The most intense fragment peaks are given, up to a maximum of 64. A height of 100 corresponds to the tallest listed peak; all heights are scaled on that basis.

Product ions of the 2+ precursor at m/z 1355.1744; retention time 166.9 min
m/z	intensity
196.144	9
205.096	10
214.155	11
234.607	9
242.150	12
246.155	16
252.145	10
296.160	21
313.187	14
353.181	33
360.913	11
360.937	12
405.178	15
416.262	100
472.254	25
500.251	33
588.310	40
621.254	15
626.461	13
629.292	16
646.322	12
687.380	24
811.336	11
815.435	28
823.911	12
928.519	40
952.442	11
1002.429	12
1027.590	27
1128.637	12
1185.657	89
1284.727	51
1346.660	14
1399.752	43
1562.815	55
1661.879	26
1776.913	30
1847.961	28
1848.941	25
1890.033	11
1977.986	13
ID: QLAGFESEADVYDVGTVLQVGDGIAR
Conf.: 0.99
Elemental formula: C118H185N31O42 | Monoisotopic mass: 2708.3293 Da | Intensity explained: 80% | Bond coverage: 18 of 25 | Species: Chlorobaculum tepidum | Order taken from the database: Q1-L2, G4-E6, S7-E8, G21-D22, G23-I24, A25-R26
Peaks accounted for:
196.144	9	unknown
205.096	10	internal GF
214.155	11	a(2)
234.607	9	unknown
242.150	12	b(2)
246.155	16	y(2)
252.145	10	unknown
296.160	21	b(3)-NH3
313.187	14	b(3)
353.181	33	b(4)-NH3
360.913	11	unknown
360.937	12	unknown
405.178	15	internal AGFE
416.262	100	y(4)
472.254	25	unknown
500.251	33	b(5)-NH3
588.310	40	y(6)
621.254	15	unknown
626.461	13	unknown
629.292	16	b(6)-NH3
646.322	12	b(6)
687.380	24	y(7)
811.336	11	unknown
815.435	28	y(8)
823.911	12	unknown
928.519	40	y(9)
952.442	11	unknown
1002.429	12	unknown
1027.590	27	y(10)
1128.637	12	y(11)
1185.657	89	y(12)
1284.727	51	y(13)
1346.660	14	prec-NH3 2+
1399.752	43	y(14)
1562.815	55	y(15)
1661.879	26	y(16)
1776.913	30	y(17)
1847.961	28	y(18)
1848.941	25	unknown
1890.033	11	unknown
1977.986	13	unknown

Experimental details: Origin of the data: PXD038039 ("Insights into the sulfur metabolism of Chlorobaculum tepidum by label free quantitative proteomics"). Sample species: Chlorobaculum tepidum TLS. Sample details: material: whole cell lysate; time: 20 hours post incubation. Cleavage enzyme: trypsin. The peptide ions were fragmented by HCD.